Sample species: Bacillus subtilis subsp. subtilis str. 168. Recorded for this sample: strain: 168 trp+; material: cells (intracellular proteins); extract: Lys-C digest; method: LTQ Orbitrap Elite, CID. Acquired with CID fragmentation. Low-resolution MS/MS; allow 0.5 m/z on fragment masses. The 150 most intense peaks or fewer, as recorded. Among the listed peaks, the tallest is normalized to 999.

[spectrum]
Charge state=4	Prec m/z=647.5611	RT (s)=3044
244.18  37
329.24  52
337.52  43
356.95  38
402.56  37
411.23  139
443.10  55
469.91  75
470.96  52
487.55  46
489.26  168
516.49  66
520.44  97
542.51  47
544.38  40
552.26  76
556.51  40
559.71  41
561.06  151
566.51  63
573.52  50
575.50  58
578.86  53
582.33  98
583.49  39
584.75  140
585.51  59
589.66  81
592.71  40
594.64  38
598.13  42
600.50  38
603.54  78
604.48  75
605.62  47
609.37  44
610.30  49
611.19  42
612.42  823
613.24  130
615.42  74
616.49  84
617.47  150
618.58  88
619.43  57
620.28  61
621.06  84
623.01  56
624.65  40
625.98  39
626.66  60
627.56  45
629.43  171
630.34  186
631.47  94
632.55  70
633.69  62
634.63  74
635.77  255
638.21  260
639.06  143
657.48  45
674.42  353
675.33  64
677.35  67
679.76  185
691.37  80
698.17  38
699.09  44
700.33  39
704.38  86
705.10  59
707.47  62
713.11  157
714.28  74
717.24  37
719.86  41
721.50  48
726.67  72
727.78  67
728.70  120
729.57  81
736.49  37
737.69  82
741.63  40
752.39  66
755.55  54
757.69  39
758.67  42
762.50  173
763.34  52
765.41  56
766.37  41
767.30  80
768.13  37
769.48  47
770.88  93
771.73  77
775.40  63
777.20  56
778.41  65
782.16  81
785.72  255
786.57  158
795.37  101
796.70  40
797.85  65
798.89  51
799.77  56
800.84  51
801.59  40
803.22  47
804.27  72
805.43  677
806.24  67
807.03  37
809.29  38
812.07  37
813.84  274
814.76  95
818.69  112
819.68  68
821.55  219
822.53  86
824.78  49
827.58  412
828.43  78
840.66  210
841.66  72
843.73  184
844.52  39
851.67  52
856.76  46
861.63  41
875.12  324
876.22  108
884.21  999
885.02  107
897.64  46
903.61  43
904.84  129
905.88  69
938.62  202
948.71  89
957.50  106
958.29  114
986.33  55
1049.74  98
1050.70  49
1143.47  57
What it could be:
1. ENHTFSGEDYFRGLLFGQGEVGK (99%)
Mods: none
Matched intensity: 31%
Backbone bonds with an ion: 10 of 22
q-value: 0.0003
Source protein: Sporulation delaying protein C (sdpC, O34344)
Species: Bacillus subtilis
Order taken from the database: E1-N2, H3-F5, S6-E8, D9-Y10, F11-G13, G19-K23
Interpreted peaks: 244.18 b2; 489.26 y5; 612.42 b5-NH3; 613.24 b5-NH3 isotope; 617.47 y6; 629.43 b5; 674.42 y7; 675.33 y7 isotope; 704.38 y13^2+; 770.88 b13^2+; 818.69 b14-H2O^2+; 821.55 y8; 822.53 y8 isotope; 827.58 b14^2+; 843.73 y15^2+; 875.12 b15-H2O^2+; 884.21 b15^2+; 948.71 b16-H2O^2+; 957.50 b16^2+